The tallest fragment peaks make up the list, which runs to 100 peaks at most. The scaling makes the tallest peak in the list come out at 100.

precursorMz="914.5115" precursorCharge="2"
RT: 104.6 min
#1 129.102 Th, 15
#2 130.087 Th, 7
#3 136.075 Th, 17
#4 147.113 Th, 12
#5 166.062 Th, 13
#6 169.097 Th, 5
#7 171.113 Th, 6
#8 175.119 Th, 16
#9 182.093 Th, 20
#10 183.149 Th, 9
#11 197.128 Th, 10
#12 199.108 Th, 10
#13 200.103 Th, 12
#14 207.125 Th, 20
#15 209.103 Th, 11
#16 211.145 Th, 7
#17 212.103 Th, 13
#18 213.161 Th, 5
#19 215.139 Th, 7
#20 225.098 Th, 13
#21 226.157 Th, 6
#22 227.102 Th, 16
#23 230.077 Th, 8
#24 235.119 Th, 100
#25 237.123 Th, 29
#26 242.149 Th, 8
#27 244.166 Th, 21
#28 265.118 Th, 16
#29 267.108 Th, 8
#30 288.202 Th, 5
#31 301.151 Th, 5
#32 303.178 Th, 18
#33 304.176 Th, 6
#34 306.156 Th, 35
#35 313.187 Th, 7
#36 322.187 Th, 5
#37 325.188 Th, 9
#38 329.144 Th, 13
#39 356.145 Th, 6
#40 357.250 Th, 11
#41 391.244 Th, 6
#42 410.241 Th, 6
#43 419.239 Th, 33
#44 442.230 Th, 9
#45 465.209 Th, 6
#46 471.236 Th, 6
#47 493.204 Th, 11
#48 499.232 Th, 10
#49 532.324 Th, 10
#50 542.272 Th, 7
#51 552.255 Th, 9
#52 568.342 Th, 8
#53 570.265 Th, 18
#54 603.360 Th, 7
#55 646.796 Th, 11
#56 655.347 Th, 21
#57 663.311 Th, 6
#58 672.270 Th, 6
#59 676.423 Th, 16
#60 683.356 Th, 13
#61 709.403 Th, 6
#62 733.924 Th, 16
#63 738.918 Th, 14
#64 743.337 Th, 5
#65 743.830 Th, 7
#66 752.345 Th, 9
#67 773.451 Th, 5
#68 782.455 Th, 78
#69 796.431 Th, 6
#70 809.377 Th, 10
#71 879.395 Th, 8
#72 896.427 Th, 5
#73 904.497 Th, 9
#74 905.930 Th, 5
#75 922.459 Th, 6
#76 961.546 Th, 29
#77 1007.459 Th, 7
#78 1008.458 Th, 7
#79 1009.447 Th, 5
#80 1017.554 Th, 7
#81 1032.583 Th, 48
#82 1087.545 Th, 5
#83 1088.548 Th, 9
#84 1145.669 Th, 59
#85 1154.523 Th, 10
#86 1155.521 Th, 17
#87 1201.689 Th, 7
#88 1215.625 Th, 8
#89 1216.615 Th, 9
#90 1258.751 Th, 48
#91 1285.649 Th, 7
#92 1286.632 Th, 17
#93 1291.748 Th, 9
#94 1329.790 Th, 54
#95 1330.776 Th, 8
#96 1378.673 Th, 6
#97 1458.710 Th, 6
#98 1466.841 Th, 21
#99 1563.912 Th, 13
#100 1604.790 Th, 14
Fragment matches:
y1 147.11
y3 357.25
y5 676.42
y8 961.55
y9 1032.58
y10 1145.67
y11 1258.75
y12 1329.79
y13 1466.84
y13++ 733.92
y14 1563.91
y14++ 782.46
b2 265.12
b4 499.23
b5 570.27
b6 683.36
b7 796.43
y1-H2O 129.10
y1-NH3 130.09
y14-H2O++ 773.45
b5-H2O 552.26
a2 237.12
a4 471.24
a5 542.27
internal IAG 242.15
internal PHA 306.16
internal HAI 322.19
internal PHAI 419.24
internal PHAII 532.32
internal PHAIIA 603.36
immonium Y 136.08
Best match: TYPHAIIAGIDRYPLK
ID confidence: very strong
Runners-up: nothing close
Elemental formula: C86H134N22O22
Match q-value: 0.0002
Species: Caenorhabditis elegans
Precursor neutral mass: 1827.008 Da
Stretches of unproven order: T1-Y2, G9-D11, R12-Y13, P14-L15

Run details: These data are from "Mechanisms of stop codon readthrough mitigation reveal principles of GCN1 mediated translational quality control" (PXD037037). The study covers Caenorhabditis elegans and Homo sapiens. The sample was digested using trypsin. Instrument and fragmentation method: Q Exactive HF, HCD.